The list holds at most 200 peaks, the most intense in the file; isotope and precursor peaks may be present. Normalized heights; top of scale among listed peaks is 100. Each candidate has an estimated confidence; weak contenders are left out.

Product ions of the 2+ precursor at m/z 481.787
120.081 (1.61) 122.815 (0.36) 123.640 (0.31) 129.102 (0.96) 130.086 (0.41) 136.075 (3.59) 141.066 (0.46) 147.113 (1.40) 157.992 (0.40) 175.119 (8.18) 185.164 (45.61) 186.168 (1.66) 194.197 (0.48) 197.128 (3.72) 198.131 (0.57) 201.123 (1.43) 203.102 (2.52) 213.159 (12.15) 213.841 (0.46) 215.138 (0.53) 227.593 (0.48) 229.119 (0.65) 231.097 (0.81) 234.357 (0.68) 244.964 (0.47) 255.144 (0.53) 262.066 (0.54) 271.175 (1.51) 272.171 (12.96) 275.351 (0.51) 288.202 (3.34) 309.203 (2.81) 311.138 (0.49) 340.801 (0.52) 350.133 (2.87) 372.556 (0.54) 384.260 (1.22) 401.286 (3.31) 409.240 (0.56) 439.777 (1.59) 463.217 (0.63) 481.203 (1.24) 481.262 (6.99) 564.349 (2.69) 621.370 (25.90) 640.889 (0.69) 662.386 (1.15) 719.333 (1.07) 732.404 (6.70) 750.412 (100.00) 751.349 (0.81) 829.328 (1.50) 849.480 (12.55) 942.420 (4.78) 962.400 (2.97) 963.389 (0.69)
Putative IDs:
  LVEGYLLR [99%]
Theoretical neutral mass: 961.5597 Da
Explained intensity: 80%
Observed mass: 961.559 Da
Order taken from the database: none
Assignments:
mz,ion
136.075,Y immonium
175.119,y1
185.164,a2
186.168,a2 iso1
201.123,internal VE-CO
213.159,b2
229.119,internal VE
271.175,y2-NH3
288.202,y2
350.133,internal EGY
384.260,y3-NH3
401.286,y3
463.217,internal EGYL
564.349,y4
621.370,y5
732.404,y6-H2O
750.412,y6
849.480,y7

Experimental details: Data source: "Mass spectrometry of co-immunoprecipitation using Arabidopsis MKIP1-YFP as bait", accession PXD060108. The sample is from Arabidopsis thaliana. Experimental condition: strain: Col-0; extract: anti-YFP co-immunoprecipitate. Digestion: trypsin. These spectra were measured on Q Exactive. The software merged each recognised isotope cluster into one peak at charge 1.